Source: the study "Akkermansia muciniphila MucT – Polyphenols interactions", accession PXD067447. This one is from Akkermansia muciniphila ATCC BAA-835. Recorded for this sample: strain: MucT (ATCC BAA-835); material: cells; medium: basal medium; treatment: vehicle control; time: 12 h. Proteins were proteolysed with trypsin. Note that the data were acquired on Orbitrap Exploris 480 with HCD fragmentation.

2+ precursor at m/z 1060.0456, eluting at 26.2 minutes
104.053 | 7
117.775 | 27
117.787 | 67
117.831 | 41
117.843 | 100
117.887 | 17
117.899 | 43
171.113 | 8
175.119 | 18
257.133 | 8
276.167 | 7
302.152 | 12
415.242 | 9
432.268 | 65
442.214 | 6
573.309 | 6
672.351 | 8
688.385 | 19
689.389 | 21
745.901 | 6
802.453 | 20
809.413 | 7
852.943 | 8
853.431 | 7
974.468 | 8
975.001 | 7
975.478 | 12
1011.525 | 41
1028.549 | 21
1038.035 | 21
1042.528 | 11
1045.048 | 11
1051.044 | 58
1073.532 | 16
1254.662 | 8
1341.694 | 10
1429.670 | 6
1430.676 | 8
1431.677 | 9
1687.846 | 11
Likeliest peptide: VAMLSASTSGSVPELAADRTR
Conf.: 0.99
Alternatives: nothing close
Mods: none
Theoretical neutral mass: 2118.0739 Da
Precursor mass error: +1.3 ppm
Intensity explained: 45%
Bond coverage: 10 of 20
Source protein: Phosphate acetyltransferase (Amuc_1428, B2UKX7)
Location: 218-238
Precursor neutral mass: 2118.077 Da
Order not fixed by the main ion series: V1-A2, S7-V12, P13-E14, L15-D18
Labelled peaks:
m/z 175.12: y1
m/z 276.17: y2
m/z 432.27: y3
m/z 802.45: y7
m/z 1028.55: y9
m/z 809.41: y16++
m/z 852.94: y17++
m/z 975.00: y19++
m/z 171.11: b2
m/z 302.15: b3
m/z 415.24: b4
m/z 573.31: b6
m/z 1687.85: b18
m/z 672.35: y6-NH3
m/z 1011.53: y9-NH3
m/z 1254.66: y12-NH3
m/z 1341.69: y13-NH3
m/z 974.47: b11-H2O
m/z 1073.53: b12-H2O
m/z 1051.04: prec-H2O++
m/z 104.05: M immonium